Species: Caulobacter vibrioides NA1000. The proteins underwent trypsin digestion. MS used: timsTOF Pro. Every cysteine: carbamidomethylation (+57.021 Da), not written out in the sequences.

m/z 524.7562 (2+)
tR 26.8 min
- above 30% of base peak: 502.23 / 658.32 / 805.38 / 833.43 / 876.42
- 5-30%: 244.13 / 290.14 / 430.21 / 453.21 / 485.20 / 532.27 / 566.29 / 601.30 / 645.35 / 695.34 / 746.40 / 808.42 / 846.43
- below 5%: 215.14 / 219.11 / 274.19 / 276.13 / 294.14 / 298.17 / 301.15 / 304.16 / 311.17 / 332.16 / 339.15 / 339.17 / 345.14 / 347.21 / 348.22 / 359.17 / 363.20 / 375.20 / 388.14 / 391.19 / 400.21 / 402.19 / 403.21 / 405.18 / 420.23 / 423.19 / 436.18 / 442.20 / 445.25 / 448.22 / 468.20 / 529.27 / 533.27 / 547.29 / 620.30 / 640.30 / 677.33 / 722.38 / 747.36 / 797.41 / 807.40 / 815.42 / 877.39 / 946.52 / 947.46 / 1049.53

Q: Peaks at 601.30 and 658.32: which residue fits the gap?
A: The spacing comes out at 57.02. That corresponds to glycine (G), residue mass 57.02.

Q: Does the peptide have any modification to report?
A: No, none.

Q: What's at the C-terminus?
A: Arginine [R].

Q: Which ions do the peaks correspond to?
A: y6 658.32; y4 502.23; y7 805.38; y8 876.42; y2 290.14; y5 601.30; y4-NH3 485.20; b3 244.13; b5-H2O 430.21; b5 448.22; y9 947.46; int(AFG) 276.13; b6 547.29; y3 405.18; b6-H2O 529.27; y5^2+ 301.15; a5 420.23; y3-NH3 388.14; int(AF) 219.11; y6-H2O 640.30

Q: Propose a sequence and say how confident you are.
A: TAAFGVPDDR [99%]
Probably co-isolated: TLSTIEEVR, charge 2, m/z 524.29; its peaks: b2 215.14; y2 274.19; y4 532.27; b6 645.35; y6 746.40; y7 833.43; y8 946.52